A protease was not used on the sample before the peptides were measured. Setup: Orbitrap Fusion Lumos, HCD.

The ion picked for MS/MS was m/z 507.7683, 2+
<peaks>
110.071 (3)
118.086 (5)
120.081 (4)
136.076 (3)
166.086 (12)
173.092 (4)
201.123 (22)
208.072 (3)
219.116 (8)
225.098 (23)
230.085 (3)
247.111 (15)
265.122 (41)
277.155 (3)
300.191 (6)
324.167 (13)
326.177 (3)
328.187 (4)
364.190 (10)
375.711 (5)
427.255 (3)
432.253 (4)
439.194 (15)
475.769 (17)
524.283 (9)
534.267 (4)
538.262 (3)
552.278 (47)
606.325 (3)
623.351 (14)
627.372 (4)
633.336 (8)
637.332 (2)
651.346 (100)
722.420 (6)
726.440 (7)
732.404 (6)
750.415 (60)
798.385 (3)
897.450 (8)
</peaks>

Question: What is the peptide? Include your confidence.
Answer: SHVDLVVM[Oxidation]V, probability 0.99

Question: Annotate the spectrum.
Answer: immonium H (110.07), y_1 (118.09), y_2-CH4SO (201.12), b_2 (225.10), y_2-H2O (247.11), y_2 (265.12), y_3-CH4SO (300.19), b_3 (324.17), b_6++ (326.18), int. VDL (328.19), y_3 (364.19), b_7++ (375.71), int. VDLV (427.26), b_4 (439.19), precursor-CH4SO++ (475.77), a_5 (524.28), b_5-H2O (534.27), b_5 (552.28), a_6 (623.35), y_6-CH4SO (627.37), b_6-H2O (633.34), b_6 (651.35), a_7 (722.42), y_7-CH4SO (726.44), b_7-H2O (732.40), b_7 (750.42), b_8 (897.45)

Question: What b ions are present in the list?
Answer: b2, b3, b4, b5, b6, b7 and b8.

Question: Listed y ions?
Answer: y1, y2 and y3.

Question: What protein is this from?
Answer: Serine--tRNA ligase, cytoplasmic (SARS1, P49591), residues 169 to 177.

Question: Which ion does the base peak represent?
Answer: The signal at m/z 651.346 corresponds to b_6, namely the first 6 residues (SHVDLV), charge 1+.